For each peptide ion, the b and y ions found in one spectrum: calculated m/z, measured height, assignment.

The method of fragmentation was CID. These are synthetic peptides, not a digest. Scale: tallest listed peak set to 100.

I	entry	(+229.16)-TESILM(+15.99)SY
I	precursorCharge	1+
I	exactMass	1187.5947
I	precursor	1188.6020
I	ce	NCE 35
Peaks
(416.149;4) y3
(460.260;34) b2
(529.233;10) y4
(547.292;48) b3
(642.317;16) y5
(660.377;82) b4
(773.461;100) b5
(858.391;2) y7
(920.496;44) b6
(1007.528;30) b7

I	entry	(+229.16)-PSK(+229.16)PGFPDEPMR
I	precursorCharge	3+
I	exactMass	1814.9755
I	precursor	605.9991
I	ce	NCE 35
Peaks
(175.119;2) y1
(372.671;6) y6++
(386.260;14) b3++
(403.212;20) y3
(414.255;2) b2
(434.786;1) b4++
(446.205;2) y7++
(463.297;4) b5++
(523.242;6) y9++
(532.255;38) y4
(536.831;13) b6++
(585.358;14) b7++
(642.871;100) b8++
(647.282;2) y5
(701.871;2) y10++
(707.393;38) b9++
(744.334;6) y6
(745.387;3) y11++
(755.919;3) b10++
(771.513;3) b3
(821.439;11) b11++
(891.403;2) y7
(1045.477;7) y9
(1072.656;1) b6

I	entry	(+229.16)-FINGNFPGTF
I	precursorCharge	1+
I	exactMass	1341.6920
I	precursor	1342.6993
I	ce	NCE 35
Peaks
(377.239;1) b1
(421.208;2) y4
(490.323;7) b2
(604.366;9) b3
(661.387;6) b4
(775.430;50) b5
(853.384;1) y8
(922.498;100) b6
(966.468;1) y9
(1019.551;4) b7
(1076.573;10) b8
(1177.620;32) b9

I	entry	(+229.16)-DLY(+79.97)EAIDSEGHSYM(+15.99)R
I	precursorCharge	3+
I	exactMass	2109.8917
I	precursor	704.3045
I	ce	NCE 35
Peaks
(243.112;1) y3++
(286.628;3) y4++
(322.154;3) y2
(345.197;13) b1
(355.158;9) y5++
(383.669;23) y6++
(448.190;8) y7++
(458.281;19) b2
(485.218;15) y3
(491.706;58) y8++
(549.219;47) y9++
(572.250;61) y4
(605.761;22) y10++
(641.280;34) y11++
(709.309;4) y5
(766.330;46) y6
(770.332;32) b11++
(813.848;22) b12++
(827.316;4) y13++
(830.353;56) b4
(883.858;12) y14++
(895.373;15) y7
(901.391;100) b5
(968.897;32) b14++
(982.405;17) y8
(1014.475;51) b6
(1097.432;27) y9
(1129.502;52) b7
(1210.516;2) y10
(1216.534;2) b8
(1281.553;1) y11
(1345.576;8) b9
(1402.598;12) b10

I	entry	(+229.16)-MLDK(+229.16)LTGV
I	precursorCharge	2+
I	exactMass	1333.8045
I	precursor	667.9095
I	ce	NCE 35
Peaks
(361.211;12) b1
(473.793;29) b4++
(474.295;11) b2
(530.335;52) b5++
(580.859;52) b6++
(589.322;100) b3
(609.370;29) b7++
(746.497;87) y5
(861.524;15) y6
(946.580;2) b4
(974.608;24) y7
(1059.664;3) b5
(1160.711;4) b6

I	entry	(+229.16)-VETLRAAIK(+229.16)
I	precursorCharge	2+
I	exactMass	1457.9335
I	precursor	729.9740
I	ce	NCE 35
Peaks
(329.239;14) b1
(376.276;100) y1
(414.761;5) b5++
(450.813;5) y6++
(458.281;23) b2
(485.798;9) b7++
(489.360;20) y2
(501.337;73) y7++
(542.340;14) b8++
(559.329;57) b3
(560.397;34) y3
(565.858;7) y8++
(631.434;45) y4
(672.413;50) b4
(787.535;32) y5
(828.514;23) b5
(899.551;41) b6
(900.619;20) y6
(970.588;25) b7
(1001.667;23) y7
(1083.672;75) b8
(1130.709;32) y8

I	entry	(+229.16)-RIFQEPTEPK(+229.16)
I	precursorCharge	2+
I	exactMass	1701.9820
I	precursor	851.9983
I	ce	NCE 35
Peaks
(376.276;9) y1
(386.271;8) b1
(473.328;100) y2
(499.355;1) b2
(602.371;4) y3
(615.838;6) b8++
(646.424;4) b3
(664.364;3) b9++
(703.419;2) y4
(774.482;28) b4
(800.472;60) y5
(903.525;55) b5
(929.514;5) y6
(1057.573;4) y7
(1101.625;8) b7
(1204.641;5) y8
(1230.668;84) b8
(1317.725;8) y9
(1327.721;2) b9

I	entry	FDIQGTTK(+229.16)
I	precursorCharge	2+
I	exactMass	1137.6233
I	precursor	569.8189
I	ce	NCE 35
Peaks
(263.103;4) b2
(376.187;48) b3
(438.771;27) y6++
(477.323;38) y2
(496.285;2) y7++
(504.245;30) b4
(561.267;100) b5
(578.371;17) y3
(635.393;62) y4
(662.314;14) b6
(763.451;25) y5
(876.535;1) y6

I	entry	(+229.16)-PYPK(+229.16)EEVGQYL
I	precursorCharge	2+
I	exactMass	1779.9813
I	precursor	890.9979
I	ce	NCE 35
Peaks
(490.286;14) b2
(537.323;13) b5++
(579.314;1) y5
(587.339;9) b3
(601.845;29) b6++
(646.358;9) y9++
(651.379;18) b7++
(679.890;19) b8++
(743.919;100) b9++
(825.451;90) b10++
(944.597;2) b4
(1073.640;4) b5
(1194.657;2) y8
(1202.682;6) b6
(1291.710;20) y9
(1301.751;3) b7
(1358.772;3) b8
(1454.773;2) y10
(1486.831;1) b9